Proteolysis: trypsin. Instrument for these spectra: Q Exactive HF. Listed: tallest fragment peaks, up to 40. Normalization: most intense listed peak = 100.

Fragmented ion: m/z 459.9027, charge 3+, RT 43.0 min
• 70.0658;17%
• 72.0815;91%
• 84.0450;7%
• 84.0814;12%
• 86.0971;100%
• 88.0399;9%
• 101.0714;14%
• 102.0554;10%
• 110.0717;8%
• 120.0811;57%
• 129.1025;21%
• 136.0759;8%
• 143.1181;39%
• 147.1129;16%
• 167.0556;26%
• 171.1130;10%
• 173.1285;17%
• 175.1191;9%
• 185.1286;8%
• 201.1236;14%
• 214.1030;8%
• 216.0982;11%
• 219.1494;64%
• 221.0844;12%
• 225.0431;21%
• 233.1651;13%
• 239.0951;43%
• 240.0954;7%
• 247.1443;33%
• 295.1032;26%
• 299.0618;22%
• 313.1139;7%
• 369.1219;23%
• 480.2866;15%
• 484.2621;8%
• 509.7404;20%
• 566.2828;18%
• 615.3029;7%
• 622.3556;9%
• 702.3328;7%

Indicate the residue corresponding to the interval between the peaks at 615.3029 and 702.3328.
Gap 87.0299: serine (S), residue mass 87.0320.

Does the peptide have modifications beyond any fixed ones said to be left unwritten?
No.

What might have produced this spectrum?
1. VFLSQTSMAHTR	secure, 99%

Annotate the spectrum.
175.1191 -> y1; 484.2621 -> y4; 615.3029 -> y5; 702.3328 -> y6; 509.7404 -> y9 2+; 566.2828 -> y10 2+; 247.1443 -> b2; 219.1494 -> a2; 173.1285 -> internal LS-CO; 201.1236 -> internal LS; 216.0982 -> internal SQ; 72.0815 -> imm V; 84.0450 -> imm Q-NH3; 86.0971 -> imm L/I; 101.0714 -> imm Q; 110.0717 -> imm H; 120.0811 -> imm F

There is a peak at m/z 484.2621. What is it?
That peak, m/z 484.2621, is y4: the last 4 residues (AHTR), charge 1+.